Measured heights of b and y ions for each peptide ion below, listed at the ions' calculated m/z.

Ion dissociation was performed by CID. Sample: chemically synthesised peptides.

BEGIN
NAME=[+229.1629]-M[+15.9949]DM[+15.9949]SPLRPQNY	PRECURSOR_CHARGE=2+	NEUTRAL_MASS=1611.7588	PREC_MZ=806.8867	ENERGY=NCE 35
mz,RelativeIntensity,label
296.124,1,y_2
377.206,5,b_1
487.756,1,y_8++
492.233,49,b_2
521.235,37,y_4
546.773,9,b_7++
595.299,4,b_8++
618.788,1,y_10++
639.268,6,b_3
659.328,7,b_9++
677.337,13,y_5
716.350,35,b_10++
726.300,19,b_4
790.421,5,y_6
887.473,31,y_7
936.437,7,b_6
974.505,16,y_8
1092.538,25,b_7
1121.541,100,y_9
1236.568,13,y_10
END

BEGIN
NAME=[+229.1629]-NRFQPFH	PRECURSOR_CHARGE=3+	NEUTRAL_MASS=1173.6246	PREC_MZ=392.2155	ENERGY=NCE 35
mz,RelativeIntensity,label
156.077,24,y_1
250.661,3,b_2++
303.145,2,y_2
324.195,4,b_3++
344.213,1,b_1
400.198,3,y_3
436.751,13,b_5++
510.285,100,b_6++
END

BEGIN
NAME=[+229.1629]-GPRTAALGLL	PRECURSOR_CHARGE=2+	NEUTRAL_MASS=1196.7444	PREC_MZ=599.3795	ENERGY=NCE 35
mz,RelativeIntensity,label
245.186,3,y_2
287.192,2,b_1
356.719,2,b_5++
392.237,8,b_6++
415.292,1,y_4
448.779,16,b_7++
477.290,56,b_8++
486.329,4,y_5
533.832,100,b_9++
540.346,2,b_3
712.430,2,b_5
783.467,9,b_6
896.552,10,b_7
911.567,5,y_9
953.573,27,b_8
1066.657,6,b_9
END